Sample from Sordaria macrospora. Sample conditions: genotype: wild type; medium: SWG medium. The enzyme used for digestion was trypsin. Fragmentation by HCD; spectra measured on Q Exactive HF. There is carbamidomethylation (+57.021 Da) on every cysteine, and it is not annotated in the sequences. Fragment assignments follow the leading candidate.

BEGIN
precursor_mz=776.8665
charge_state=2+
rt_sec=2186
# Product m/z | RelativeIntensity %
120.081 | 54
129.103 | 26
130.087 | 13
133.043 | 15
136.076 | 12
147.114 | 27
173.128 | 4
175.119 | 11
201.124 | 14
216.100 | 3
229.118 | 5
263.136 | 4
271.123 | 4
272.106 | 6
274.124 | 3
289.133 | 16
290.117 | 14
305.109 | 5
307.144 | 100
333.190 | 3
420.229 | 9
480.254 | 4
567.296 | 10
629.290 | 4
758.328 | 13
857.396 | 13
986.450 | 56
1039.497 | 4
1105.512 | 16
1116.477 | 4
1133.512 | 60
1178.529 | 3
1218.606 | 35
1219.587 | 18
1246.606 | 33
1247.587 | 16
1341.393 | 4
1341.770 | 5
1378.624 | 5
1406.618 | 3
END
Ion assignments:
- y(1), 147.114
- y(2), 307.144
- y(3), 420.229
- y(4), 567.296
- b(2), 229.118
- b(5), 629.290
- b(6), 758.328
- b(7), 857.396
- b(8), 986.450
- b(9), 1133.512
- b(10), 1246.606
- b(11), 1406.618
- y(1)-18, 129.103
- y(1)-17, 130.087
- y(2)-18, 289.133
- y(2)-17, 290.117
- y(9)-17, 1178.529
- b(9)-17, 1116.477
- a(2), 201.124
- a(9), 1105.512
- a(10), 1218.606
- a(11), 1378.624
- int(IC), 274.124
- imm F, 120.081
- imm C(cam), 133.043
Interpretation: DIERDEVEFICK [0.90]
Formula: C66H105N17O24S
Calculated monoisotopic mass: 1551.7239 Da
Bond coverage: 8 of 11
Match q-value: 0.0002
Species: Sordaria macrospora
Residues the ladder does not order: D1-I2, E3-D5